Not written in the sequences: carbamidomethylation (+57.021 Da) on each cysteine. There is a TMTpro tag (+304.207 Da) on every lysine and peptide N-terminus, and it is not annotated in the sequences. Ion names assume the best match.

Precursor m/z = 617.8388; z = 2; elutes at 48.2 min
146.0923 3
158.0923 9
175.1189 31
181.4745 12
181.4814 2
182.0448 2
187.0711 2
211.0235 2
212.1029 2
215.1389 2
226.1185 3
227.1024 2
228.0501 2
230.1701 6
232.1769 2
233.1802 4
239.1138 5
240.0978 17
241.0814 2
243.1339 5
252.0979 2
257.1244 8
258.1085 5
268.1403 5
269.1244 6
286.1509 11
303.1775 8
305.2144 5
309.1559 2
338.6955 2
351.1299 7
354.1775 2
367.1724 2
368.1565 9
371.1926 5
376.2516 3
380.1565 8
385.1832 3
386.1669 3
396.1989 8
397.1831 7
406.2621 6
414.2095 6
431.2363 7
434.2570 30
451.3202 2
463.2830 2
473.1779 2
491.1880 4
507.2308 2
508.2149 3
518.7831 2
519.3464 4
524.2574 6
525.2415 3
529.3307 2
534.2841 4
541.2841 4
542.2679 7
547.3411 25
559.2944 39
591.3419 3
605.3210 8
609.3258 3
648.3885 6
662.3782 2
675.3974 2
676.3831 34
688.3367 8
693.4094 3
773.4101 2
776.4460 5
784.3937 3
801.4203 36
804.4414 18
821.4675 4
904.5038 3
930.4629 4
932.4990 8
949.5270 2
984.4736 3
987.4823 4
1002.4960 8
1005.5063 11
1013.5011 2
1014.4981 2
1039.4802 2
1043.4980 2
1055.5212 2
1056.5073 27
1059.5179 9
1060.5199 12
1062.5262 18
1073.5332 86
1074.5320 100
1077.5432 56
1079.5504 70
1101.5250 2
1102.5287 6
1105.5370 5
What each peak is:
158.0923 y1-NH3
175.1189 y1
286.1509 y2-NH3
303.1775 y2
305.2144 intact tag
368.1565 internal EQQ-H2O
371.1926 internal LEQ
385.1832 internal QQQ
386.1669 internal EQQ
406.2621 a1
414.2095 y3-NH3
431.2363 y3
434.2570 b1
519.3464 a2
529.3307 b2-H2O
541.2841 y4-H2O
542.2679 y4-NH3
547.3411 b2
559.2944 y4
609.3258 p-NH3++
648.3885 a3
676.3831 b3
688.3367 y5
776.4460 a4
784.3937 y6-NH3
801.4203 y6
804.4414 b4
904.5038 a5
932.4990 b5
Candidate sequences:
* ELEQQQR (prob. 0.60)
* EIEQQQR (prob. 0.40)
I/L variants: identical fragment masses.
Neutral mass: 1233.663 Da

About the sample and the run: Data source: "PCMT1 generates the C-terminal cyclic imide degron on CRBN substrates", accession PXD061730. Species listed for the study: Homo sapiens and Mus musculus. The sample: run type: fraction series; material: hippocampus; tmt channels: wild type and Crbn knockout mice (4 each); fraction: 4. Protease used: trypsin. MS instrument: Orbitrap Eclipse | fragmentation: HCD.